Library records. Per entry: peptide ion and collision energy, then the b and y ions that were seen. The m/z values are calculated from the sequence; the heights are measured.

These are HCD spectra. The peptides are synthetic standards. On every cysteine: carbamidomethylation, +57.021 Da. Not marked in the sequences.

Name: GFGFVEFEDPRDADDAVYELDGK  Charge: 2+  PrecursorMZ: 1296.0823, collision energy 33
147.113 (rel. int. 0.547) "y_1", 204.134 (rel. int. 1.000) "y_2", 205.097 (rel. int. 0.543) "b_2", 262.119 (rel. int. 0.581) "b_3", 319.161 (rel. int. 0.886) "y_3", 409.187 (rel. int. 0.276) "b_4", 432.245 (rel. int. 0.403) "y_4", 561.288 (rel. int. 0.318) "y_5", 724.351 (rel. int. 0.355) "y_6", 1165.527 (rel. int. 0.271) "y_20 2+",
1563.729 (rel. int. 0.955) "y_14", 1697.708 (rel. int. 0.238) "b_15"

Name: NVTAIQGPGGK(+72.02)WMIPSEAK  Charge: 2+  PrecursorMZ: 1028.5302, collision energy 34
147.113 (rel. int. 0.043) "y_1", 214.119 (rel. int. 0.334) "b_2", 218.150 (rel. int. 0.112) "y_2", 315.166 (rel. int. 0.104) "b_3", 347.193 (rel. int. 0.036) "y_3", 386.203 (rel. int. 0.173) "b_4", 434.225 (rel. int. 0.073) "y_4", 499.287 (rel. int. 0.064) "b_5", 531.277 (rel. int. 1.000) "y_5", 644.361 (rel. int. 0.145) "y_6",
684.367 (rel. int. 0.034) "b_7", 686.850 (rel. int. 0.021) "y_12 2+", 715.361 (rel. int. 0.013) "y_13 2+", 775.402 (rel. int. 0.085) "y_7", 855.438 (rel. int. 0.013) "b_16 2+", 871.451 (rel. int. 0.031) "y_16 2+", 961.481 (rel. int. 0.104) "y_8", 1095.579 (rel. int. 0.012) "b_11", 1161.597 (rel. int. 0.009) "y_9", 1218.619 (rel. int. 0.020) "y_10",
1275.640 (rel. int. 0.024) "y_11", 1372.693 (rel. int. 0.127) "y_12", 1412.699 (rel. int. 0.029) "b_13", 1429.714 (rel. int. 0.188) "y_13", 1557.773 (rel. int. 0.024) "y_14", 1670.857 (rel. int. 0.019) "y_15"

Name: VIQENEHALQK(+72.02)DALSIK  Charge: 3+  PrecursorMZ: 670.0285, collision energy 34
147.113 (rel. int. 0.935) "y_1", 213.160 (rel. int. 0.882) "b_2", 260.197 (rel. int. 0.521) "y_2", 341.218 (rel. int. 0.185) "b_3", 347.229 (rel. int. 0.957) "y_3", 460.313 (rel. int. 0.413) "y_4", 531.350 (rel. int. 0.715) "y_5", 646.377 (rel. int. 0.642) "y_6", 648.370 (rel. int. 0.670) "y_11 2+", 769.912 (rel. int. 0.218) "y_13 2+",
834.434 (rel. int. 0.630) "y_14 2+", 846.493 (rel. int. 0.650) "y_7", 898.463 (rel. int. 1.000) "y_15 2+", 921.442 (rel. int. 0.083) "b_8", 955.005 (rel. int. 0.235) "y_16 2+", 974.552 (rel. int. 0.563) "y_8", 1087.636 (rel. int. 0.703) "y_9", 1158.673 (rel. int. 0.955) "y_10", 1295.732 (rel. int. 0.283) "y_11"